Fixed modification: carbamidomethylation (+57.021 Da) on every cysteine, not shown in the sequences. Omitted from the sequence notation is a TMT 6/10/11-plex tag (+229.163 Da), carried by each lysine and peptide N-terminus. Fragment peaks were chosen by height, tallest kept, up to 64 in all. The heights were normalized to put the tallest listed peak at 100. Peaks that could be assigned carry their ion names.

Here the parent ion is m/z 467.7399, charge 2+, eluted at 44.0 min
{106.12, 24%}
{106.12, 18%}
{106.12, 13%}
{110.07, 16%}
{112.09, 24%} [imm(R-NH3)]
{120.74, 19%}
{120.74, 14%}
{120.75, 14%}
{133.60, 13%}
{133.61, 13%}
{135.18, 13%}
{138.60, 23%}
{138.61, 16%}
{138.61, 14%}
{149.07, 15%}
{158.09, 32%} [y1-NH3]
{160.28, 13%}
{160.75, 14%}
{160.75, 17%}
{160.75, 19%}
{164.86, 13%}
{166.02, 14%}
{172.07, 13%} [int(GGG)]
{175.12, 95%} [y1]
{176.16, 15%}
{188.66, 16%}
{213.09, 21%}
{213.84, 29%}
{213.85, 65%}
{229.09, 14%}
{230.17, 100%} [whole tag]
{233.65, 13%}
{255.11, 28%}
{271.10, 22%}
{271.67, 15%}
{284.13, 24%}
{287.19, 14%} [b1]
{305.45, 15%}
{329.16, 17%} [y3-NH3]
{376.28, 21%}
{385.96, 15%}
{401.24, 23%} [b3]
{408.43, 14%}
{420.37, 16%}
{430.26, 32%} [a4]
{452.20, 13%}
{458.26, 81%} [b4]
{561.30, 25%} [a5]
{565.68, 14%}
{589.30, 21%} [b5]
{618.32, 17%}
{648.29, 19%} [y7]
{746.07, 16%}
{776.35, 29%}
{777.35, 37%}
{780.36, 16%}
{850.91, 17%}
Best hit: GGGGMGNR - probable
Formula: C33[13C]4H64N13[15N]O12S
Error: -0.1 ppm
Intensity explained: 38%
Backbone bonds with an ion: 5 of 7
Precursor neutral mass: 933.465 Da

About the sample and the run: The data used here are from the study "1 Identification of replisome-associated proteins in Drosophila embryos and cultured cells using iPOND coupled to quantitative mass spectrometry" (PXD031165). The sample was taken from Drosophila melanogaster. Experimental condition: material: whole embryos; time: 3-5 h after egg laying (post-MZT); extract: iPOND streptavidin pull-down of EdU-labelled nascent chromatin; multiplexed conditions: EdU pulse and thymidine chase replicates. Digestion of the proteins employed trypsin. Note that fragmentation was by HCD.